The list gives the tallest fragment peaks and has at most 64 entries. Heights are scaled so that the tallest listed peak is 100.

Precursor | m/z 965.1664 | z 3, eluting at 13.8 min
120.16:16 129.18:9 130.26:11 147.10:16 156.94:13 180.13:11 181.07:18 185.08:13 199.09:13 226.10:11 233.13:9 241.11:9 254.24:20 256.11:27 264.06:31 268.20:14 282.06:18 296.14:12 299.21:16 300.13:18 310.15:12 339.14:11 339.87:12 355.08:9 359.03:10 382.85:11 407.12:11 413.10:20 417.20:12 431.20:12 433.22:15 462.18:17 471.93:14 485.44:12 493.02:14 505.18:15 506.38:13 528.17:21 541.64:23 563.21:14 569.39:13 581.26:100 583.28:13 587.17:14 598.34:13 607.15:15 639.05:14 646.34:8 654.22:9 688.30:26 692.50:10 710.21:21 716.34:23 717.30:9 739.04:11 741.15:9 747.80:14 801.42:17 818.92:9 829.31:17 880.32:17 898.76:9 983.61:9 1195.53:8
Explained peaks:
ion	m/z
y(1) +K	147.10
y(2) +Y	310.15
y(3)^2 +S	199.09
y(5) +PS	581.26
y(6) +E	710.21
y(8) +GL	880.32
y(15)^2	801.42
b(7)	829.31
b(11)	1195.53
b(11)^2	598.34
b(14)^2 +PTT	747.80
y(5)-18	563.21
b(13)-18^2	688.30
Call: LPTRPTYPGVLPTTMTGVMGLEPSSYK
Reliability: 99%
Modified residues: none | Calculated mass: 2892.4765 Da | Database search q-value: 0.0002 | Neutral mass: 2892.477 Da | Stretches of unproven order: L1-Y7, P8-L11, M15-M19, G20-L21, P23-S24

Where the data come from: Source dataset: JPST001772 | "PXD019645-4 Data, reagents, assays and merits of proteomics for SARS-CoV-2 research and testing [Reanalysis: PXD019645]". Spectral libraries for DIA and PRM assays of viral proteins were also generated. Peptides were produced with trypsin as the protease. Instrument: Orbitrap Fusion Lumos. MS2 resolution: low (0.5 m/z tolerance).